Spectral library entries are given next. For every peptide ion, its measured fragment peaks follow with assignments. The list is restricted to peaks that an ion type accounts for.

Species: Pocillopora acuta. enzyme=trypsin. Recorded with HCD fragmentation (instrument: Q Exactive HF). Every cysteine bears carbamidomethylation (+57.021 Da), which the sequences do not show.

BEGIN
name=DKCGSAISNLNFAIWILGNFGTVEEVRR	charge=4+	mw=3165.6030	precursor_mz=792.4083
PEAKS
1491.723(7)[b14+] 1474.700(3)[b14-NH3+]
1378.642(6)[b13+] 1361.617(5)[b13-NH3+]
1359.691(4)[y12-NH3+] 1246.613(5)[y11-NH3+]
1160.536(8)[b11+] 1061.063(20)[y18++]
1046.495(6)[b10+] 1029.478(3)[b10-NH3+]
1004.046(15)[y17++] 945.504(3)[y8+]
933.409(10)[b9+] 930.511(35)[y16++]
928.479(5)[y8-NH3+] 894.990(43)[y15++]
838.450(100)[y14++] 829.938(5)[y14-NH3++]
819.367(3)[b8+] 801.358(3)[b8-H2O+]
745.410(53)[y13++] 732.332(11)[b7+]
688.868(59)[y12++] 681.317(4)[b13-NH3++]
680.358(3)[y12-NH3++] 671.342(3)[y5-NH3+]
654.303(7)[b12++] 645.798(3)[b12-NH3++]
632.326(52)[y11++] 619.245(8)[b6+]
603.816(6)[y10++] 559.327(3)[y4+]
546.792(3)[y9++] 523.751(3)[b10++]
430.290(3)[y3+] 413.257(3)[y3-NH3+]
315.165(3)[internal ISN] 300.170(10)[internal IW]
272.175(12)[internal IW-CO] 262.119(4)[internal NF]
244.129(3)[b2+] 228.134(4)[internal NL]
226.118(4)[b2-H2O+]
END
Confidence in the match: 99%

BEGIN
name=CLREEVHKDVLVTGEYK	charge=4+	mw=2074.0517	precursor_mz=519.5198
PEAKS
924.428(25)[b7+] 787.376(21)[b6+]
739.893(13)[b12++] 696.352(37)[y6+]
690.358(62)[b11++] 688.307(21)[b5+]
633.815(52)[b10++] 597.287(100)[y5+]
584.281(45)[b9++] 575.277(11)[b9-H2O++]
526.767(13)[b8++] 496.239(47)[y4+]
451.243(66)[y15++++] 310.176(52)[y2+]
299.144(14)[y5++] 288.118(17)[internal TGE]
147.113(24)[y1+]
END
Confidence in the match: 99%

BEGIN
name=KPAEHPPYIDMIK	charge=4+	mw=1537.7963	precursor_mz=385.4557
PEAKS
660.343(9)[b6+] 586.289(9)[internal PPYID]
563.293(60)[b5+] 546.269(15)[b5-NH3+]
506.264(44)[y4+] 488.252(11)[y4-H2O+]
460.735(45)[b8++] 391.238(19)[y3+]
379.203(23)[b7++] 358.175(12)[internal PPY]
330.677(24)[b6++] 260.197(29)[y2+]
147.113(47)[y1+] 136.076(47)[Y immonium]
130.086(26)[y1-NH3+] 129.102(77)[y1-H2O+]
110.072(100)[H immonium]
END
Confidence in the match: 98%

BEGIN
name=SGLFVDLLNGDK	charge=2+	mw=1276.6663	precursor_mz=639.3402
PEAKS
1020.536(26)[y9+] 873.469(37)[y8+]
774.399(40)[y7+] 659.374(14)[y6+]
546.288(15)[y5+] 433.204(19)[y4+]
405.215(8)[b4+] 362.170(7)[internal FVD]
319.161(8)[y3+] 258.144(34)[b3+]
147.113(17)[y1+] 130.086(10)[y1-NH3+]
129.102(39)[y1-H2O+] 120.081(100)[F immonium]
END
Confidence in the match: 99%

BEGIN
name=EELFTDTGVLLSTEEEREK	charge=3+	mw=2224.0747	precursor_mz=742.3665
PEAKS
1233.633(63)[y10+] 1121.556(63)[y9+ iso1]
1120.548(61)[y9+] 1007.465(100)[y8+]
927.463(46)[y16++] 920.434(32)[y7+]
853.927(57)[y15++] 819.389(22)[y6+]
803.398(39)[y14++] 745.891(27)[y13++]
354.165(24)[b3-H2O+] 259.092(56)[b2+]
258.145(19)[y2-H2O+] 241.081(29)[b2-H2O+]
231.095(33)[a2+]
END
Confidence in the match: 99%